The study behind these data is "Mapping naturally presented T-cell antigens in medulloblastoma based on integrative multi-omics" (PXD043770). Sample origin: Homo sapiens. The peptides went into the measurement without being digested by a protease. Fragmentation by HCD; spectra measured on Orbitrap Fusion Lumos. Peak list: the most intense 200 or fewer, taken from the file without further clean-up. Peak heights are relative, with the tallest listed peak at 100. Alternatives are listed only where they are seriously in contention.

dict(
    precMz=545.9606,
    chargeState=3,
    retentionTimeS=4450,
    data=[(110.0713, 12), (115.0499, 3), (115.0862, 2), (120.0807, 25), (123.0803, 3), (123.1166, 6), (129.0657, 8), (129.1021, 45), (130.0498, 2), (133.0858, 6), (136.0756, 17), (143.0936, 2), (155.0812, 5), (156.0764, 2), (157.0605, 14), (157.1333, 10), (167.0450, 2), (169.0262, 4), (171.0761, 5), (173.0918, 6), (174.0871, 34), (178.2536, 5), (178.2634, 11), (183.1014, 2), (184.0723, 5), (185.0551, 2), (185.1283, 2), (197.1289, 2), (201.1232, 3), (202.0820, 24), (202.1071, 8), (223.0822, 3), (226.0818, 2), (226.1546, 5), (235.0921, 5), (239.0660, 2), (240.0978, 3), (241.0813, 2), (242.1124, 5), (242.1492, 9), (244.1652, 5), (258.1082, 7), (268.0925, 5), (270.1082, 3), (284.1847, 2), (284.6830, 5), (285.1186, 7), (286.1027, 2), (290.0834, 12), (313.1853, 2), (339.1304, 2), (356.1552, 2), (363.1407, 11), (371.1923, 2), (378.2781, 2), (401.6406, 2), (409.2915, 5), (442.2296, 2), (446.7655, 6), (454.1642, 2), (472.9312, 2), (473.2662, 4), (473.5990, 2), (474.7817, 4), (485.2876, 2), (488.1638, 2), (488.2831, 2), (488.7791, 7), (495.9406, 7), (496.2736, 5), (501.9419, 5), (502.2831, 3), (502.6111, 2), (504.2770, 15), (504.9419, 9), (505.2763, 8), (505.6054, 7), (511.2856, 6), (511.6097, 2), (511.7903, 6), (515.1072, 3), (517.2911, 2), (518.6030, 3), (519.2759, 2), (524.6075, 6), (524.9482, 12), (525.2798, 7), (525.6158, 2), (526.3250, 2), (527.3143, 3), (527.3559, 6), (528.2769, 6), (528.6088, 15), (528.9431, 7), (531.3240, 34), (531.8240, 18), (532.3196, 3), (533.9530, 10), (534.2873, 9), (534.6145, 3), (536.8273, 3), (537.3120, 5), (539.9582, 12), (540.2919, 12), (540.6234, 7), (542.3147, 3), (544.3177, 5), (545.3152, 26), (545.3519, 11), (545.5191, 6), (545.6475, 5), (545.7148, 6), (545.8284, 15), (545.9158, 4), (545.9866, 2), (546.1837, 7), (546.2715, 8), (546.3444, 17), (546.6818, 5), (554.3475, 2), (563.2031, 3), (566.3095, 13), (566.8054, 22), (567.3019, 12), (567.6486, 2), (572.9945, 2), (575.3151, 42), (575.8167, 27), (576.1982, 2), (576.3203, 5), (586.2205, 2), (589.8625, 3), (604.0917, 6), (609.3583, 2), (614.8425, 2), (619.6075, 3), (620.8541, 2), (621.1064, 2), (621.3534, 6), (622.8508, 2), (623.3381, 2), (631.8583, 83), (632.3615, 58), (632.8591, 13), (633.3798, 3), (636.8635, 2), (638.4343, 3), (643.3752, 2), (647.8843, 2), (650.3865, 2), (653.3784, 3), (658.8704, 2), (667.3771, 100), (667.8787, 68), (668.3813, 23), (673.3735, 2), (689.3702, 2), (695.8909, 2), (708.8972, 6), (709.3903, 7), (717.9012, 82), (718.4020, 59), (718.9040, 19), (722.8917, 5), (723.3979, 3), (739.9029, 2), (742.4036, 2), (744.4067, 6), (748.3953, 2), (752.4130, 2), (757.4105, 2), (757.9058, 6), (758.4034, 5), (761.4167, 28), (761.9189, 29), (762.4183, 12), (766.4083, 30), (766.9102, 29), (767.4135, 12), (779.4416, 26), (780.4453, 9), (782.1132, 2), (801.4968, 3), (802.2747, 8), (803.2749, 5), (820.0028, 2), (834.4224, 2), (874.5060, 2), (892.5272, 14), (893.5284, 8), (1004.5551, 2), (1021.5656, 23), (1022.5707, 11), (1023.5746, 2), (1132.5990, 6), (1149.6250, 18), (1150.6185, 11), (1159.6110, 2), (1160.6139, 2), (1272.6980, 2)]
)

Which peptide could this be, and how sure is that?
NSTAIQELFKRISE (prob. 99%)

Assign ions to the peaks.
- 235.0921: y2
- 504.2770: y4
- 779.4416: y6
- 892.5272: y7
- 446.7655: y7++
- 1021.5656: y8
- 511.2856: y8++
- 1149.6250: y9
- 575.3151: y9++
- 631.8583: y10++
- 667.3771: y11++
- 717.9012: y12++
- 761.4167: y13++
- 202.0820: b2
- 1132.5990: b10
- 566.8054: b10++
- 130.0498: y1-H2O
- 874.5060: y7-H2O
- 502.2831: y8-H2O++
- 566.3095: y9-H2O++
- 622.8508: y10-H2O++
- 708.8972: y12-H2O++
- 709.3903: y12-NH3++
- 752.4130: y13-H2O++
- 184.0723: b2-H2O
- 185.0551: b2-NH3
- 285.1186: b3-H2O
- 286.1027: b3-NH3
- 356.1552: b4-H2O
- 174.0871: a2
- 539.9582: parent-H2O+++
- 155.0812: int(TA-H2O)
- 157.1333: int(AI-CO)
- 173.0918: int(TA)
- 185.1283: int(AI)
- 201.1232: int(IS)
- 240.0978: int(QE-H2O)
- 242.1492: int(IQ)
- 258.1082: int(QE)
- 313.1853: int(AIQ)
- 371.1923: int(IQE)
- 442.2296: int(AIQE)
- 545.3519: int(LFKR)
- 120.0807: immonium F
- 505.2763: y4 isotope
- 511.7903: y8++ isotope
- 540.2919: parent-H2O+++ isotope
- 540.6234: parent-H2O+++ 2nd isotope
- 567.3019: b10++ isotope
- 575.8167: y9++ isotope
- 576.3203: y9++ 2nd isotope
- 632.3615: y10++ isotope
- 632.8591: y10++ 2nd isotope
- 667.8787: y11++ isotope
- 668.3813: y11++ 2nd isotope
- 718.4020: y12++ isotope
- 718.9040: y12++ 2nd isotope
- 761.9189: y13++ isotope
- 762.4183: y13++ 2nd isotope
- 780.4453: y6 isotope
- 893.5284: y7 isotope
- 1022.5707: y8 isotope
- 1023.5746: y8 2nd isotope
- 1150.6185: y9 isotope

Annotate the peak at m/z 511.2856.
m/z 511.2856 corresponds to y8++, i.e. the last 8 residues (ELFKRISE), charge 2+.

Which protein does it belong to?
Tubulin beta-3 chain (TUBB3, Q13509), residues 370 to 383 (shared; other genes: 6).

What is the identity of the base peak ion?
The peak at m/z 667.3771 is assigned to y11++, which represents the last 11 residues (AIQELFKRISE), charge 2+.